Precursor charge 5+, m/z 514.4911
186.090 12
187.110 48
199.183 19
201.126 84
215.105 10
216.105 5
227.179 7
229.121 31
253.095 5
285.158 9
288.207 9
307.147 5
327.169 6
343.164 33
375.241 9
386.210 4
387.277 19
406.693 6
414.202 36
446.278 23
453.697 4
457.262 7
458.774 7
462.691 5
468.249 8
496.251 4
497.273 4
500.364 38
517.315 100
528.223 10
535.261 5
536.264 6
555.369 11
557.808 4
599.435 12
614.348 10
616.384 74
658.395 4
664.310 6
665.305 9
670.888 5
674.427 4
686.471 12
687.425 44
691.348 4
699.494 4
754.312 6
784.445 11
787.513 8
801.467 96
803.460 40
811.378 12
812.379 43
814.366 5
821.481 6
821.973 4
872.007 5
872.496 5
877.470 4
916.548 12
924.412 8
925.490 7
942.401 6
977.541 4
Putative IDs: {"VEITASQPTSTIILHSHHLQISR": "good, 90%"}
Calculated monoisotopic mass: 2567.3820 Da; Error: +14.4 ppm; Matched intensity: 23%; Bonds covered: 9 of 22; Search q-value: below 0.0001; Protein match: Endoplasmic reticulum aminopeptidase 1 (ERAP1, Q9NZ08); Residues whose order the peaks leave open: V1-E2, I3-P8, S10-I12, S16-H18, L19-Q20, I21-R23
Interpreted peaks: a2 201.126 | b2 229.121 | internal QPT 327.169 | y3 375.241 | y9²⁺ 557.808 | y10²⁺ 614.348 | y5 616.384 | y11²⁺ 670.888 | y14²⁺ 821.481 | y15²⁺ 872.007 | y7-H2O 872.496 | y8 977.541
Probable second peptide in the scan: DINAVAASLR/2 at m/z 515.30, with y2 288.207 | b3 343.164 | b4 414.202 | y4 446.278 | y5 517.315 | y7 687.425 | y8 801.467

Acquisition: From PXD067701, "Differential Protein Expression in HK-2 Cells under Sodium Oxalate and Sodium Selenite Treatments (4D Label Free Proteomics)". Sample origin: Homo sapiens. The sample: strain: HK-2; material: cells. The proteins had been digested by trypsin. The fragmentation method was HCD, and the measurements were made on Q Exactive.